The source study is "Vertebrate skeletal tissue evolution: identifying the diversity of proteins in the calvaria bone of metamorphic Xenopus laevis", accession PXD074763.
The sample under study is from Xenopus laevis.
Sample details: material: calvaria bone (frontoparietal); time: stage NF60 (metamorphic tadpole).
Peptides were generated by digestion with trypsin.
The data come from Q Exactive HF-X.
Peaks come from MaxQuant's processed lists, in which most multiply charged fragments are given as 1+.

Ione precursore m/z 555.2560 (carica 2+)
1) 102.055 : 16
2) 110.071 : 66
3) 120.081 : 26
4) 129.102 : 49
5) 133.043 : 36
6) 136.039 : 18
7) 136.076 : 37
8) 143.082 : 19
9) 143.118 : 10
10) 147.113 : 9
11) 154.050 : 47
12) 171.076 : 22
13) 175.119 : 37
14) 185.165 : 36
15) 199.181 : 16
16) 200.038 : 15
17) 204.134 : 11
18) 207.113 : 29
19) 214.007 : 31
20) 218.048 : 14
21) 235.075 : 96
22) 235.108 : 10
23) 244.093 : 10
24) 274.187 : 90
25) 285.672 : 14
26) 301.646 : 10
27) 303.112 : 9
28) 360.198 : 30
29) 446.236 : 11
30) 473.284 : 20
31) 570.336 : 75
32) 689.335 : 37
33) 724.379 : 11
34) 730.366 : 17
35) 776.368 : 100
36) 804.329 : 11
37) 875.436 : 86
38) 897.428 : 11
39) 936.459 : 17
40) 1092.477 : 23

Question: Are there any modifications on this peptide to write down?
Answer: Yes, this peptide carries oxidation on M2.

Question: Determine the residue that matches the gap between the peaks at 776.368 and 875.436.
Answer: Observed 99.068, residue mass 99.068, matched to valine (V).

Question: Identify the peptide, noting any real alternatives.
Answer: SM(+15.99)VSGWGDVR, probability 0.99

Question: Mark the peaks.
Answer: 171.076 (b2-CH4SO) | 175.119 (y1) | 235.075 (b2) | 274.187 (y2) | 446.236 (y4) | 689.335 (y6) | 776.368 (y7) | 875.436 (y8)

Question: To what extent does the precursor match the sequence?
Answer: Calculation gives m/z 555.2558, hence an error of +0.3 ppm.